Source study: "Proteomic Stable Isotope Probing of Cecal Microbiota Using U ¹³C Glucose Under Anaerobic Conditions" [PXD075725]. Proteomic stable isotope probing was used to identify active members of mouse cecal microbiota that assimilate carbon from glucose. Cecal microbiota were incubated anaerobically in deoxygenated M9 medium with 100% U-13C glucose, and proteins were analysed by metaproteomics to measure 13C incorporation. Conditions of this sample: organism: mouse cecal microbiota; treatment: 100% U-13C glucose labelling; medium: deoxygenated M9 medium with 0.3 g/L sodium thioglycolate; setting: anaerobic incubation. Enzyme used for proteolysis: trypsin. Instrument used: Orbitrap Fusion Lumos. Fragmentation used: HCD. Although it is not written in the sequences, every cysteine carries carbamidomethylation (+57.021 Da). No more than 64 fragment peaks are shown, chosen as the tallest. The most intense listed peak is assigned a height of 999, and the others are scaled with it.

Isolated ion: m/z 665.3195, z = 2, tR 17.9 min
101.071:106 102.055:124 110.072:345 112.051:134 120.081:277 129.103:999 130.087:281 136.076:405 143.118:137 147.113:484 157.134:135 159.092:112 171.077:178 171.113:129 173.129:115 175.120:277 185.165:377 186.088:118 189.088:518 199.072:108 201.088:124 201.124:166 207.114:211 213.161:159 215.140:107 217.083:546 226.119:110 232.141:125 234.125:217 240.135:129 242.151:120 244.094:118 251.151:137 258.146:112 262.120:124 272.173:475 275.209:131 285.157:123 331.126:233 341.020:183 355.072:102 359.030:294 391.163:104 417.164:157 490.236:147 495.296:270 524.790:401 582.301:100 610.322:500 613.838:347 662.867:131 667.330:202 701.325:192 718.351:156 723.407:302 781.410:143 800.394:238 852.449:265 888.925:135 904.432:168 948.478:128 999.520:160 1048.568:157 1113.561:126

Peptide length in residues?
It contains 11 residues.

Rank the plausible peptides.
SENFEIN(deam)GYKK (0.99)

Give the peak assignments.
y1-H2O 129.103 | b2 217.083 | a2 189.088 | y5 610.322 | y1 147.113 | Y immonium 136.076 | y6 723.407 | y1-NH3 130.087 | F immonium 120.081 | y4 495.296 | y7 852.449 | b3 331.126 | y8 999.520 | y2 275.209 | y9 1113.561 | E immonium 102.055 | b2-H2O 199.072 | int ENF 391.163

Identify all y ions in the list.
y1, y2, y4, y5, y6, y7, y8 and y9.

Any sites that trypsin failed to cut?
1 left uncut: after K10.